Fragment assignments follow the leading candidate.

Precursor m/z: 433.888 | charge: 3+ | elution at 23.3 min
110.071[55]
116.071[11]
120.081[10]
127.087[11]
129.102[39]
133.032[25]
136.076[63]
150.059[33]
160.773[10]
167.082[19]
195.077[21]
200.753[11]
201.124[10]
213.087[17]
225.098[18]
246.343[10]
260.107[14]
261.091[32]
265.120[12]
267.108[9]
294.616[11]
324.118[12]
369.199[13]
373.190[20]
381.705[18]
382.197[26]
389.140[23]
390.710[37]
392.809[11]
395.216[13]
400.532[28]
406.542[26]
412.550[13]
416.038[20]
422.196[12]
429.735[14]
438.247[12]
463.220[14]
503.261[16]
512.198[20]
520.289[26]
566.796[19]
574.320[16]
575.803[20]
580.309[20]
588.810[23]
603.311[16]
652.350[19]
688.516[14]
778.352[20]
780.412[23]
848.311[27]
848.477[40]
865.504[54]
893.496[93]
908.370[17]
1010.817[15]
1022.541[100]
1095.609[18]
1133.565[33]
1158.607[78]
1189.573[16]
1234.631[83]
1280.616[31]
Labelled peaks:
m/z 1022.541: b8
m/z 893.496: b7
m/z 110.071: imm H
m/z 865.504: a7
m/z 390.710: b6^2+
m/z 150.059: y1
m/z 1133.565: b9-NH3
m/z 261.091: y2-NH3
m/z 382.197: b6-NH3^2+
m/z 780.412: b6
m/z 575.803: b9^2+
m/z 652.350: b5
m/z 566.796: b9-H2O^2+
m/z 381.705: b6-H2O^2+
m/z 503.261: b8-NH3^2+
m/z 260.107: y2-H2O
m/z 395.216: int(RHT)
m/z 438.247: b7-H2O^2+
Suggested sequence: KERHTQLEQM
Match confidence: high, 99%
Modified residues: none
Matched intensity: 38%
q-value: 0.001
Species: Homo sapiens
Measured neutral mass: 1298.642 Da

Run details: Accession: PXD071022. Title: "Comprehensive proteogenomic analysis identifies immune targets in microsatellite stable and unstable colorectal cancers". The specimen is from Homo sapiens. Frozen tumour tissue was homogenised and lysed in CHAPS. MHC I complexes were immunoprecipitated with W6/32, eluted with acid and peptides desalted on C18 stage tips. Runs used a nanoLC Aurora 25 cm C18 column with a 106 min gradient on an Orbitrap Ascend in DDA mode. Sample conditions: material: primary tumor tissue (large intestine); clinical group: colorectal adenocarcinoma; extract: HLA class I peptides (W6/32 immunoprecipitation). Protease digestion: not performed. Tandem mass spectra were obtained on Orbitrap Ascend.